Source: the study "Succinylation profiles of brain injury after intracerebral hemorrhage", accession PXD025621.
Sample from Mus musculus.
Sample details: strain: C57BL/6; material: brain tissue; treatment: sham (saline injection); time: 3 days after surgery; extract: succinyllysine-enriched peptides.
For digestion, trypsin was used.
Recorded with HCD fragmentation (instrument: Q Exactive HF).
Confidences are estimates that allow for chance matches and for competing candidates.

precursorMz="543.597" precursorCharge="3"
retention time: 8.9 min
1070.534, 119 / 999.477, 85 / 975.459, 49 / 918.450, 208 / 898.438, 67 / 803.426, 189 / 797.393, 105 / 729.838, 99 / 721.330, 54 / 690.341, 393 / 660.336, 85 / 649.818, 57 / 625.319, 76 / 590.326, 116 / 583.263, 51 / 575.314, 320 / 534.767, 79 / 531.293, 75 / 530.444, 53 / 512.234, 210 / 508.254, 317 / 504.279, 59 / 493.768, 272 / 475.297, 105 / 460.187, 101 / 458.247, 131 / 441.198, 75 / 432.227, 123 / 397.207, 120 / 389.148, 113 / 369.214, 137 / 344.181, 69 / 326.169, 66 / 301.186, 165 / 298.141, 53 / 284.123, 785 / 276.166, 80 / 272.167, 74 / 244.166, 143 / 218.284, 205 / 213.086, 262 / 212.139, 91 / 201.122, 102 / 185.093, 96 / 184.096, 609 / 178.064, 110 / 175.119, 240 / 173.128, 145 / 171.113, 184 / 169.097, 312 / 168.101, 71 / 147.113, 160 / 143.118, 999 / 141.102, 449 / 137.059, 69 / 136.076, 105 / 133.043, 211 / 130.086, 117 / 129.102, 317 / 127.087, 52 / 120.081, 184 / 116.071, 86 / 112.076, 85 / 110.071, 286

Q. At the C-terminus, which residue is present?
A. Lysine, K.

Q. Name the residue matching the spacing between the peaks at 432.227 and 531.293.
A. The peaks are 99.066 apart, matching valine (V) with residue mass 99.068.

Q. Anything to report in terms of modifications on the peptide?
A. Yes. Modification list: carbamidomethylation on C3 and succinylation on K4.

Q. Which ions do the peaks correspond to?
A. 143.12 is a2; 129.10 is y1-18; 110.07 is immonium H; 133.04 is immonium C(cam); 171.11 is b2; 301.19 is y3; 147.11 is y1; 244.17 is y2; 432.23 is y4; 1070.53 is y10; 130.09 is y1-17; 797.39 is y7; 460.19 is int. C[Carbamidomethyl]K[Succinyl]A; 729.84 is y12(2+); 999.48 is y9; 660.34 is y6; 531.29 is y5; 898.44 is y8; 649.82 is y11(2+); 721.33 is y12-17(2+)

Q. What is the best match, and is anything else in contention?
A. AVC[Carbamidomethyl]K[Succinyl]ATTHEVMGPK
Assignment confidence: 99%
Also possible: none

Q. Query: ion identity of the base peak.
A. The signal at m/z 143.118 corresponds to a2, namely the first 2 residues (AV), charge 1+, minus CO.

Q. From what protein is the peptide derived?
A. Clathrin coat assembly protein AP180 (Snap91, Q61548), residues 25 to 38.

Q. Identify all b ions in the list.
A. b2.

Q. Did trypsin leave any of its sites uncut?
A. No, none.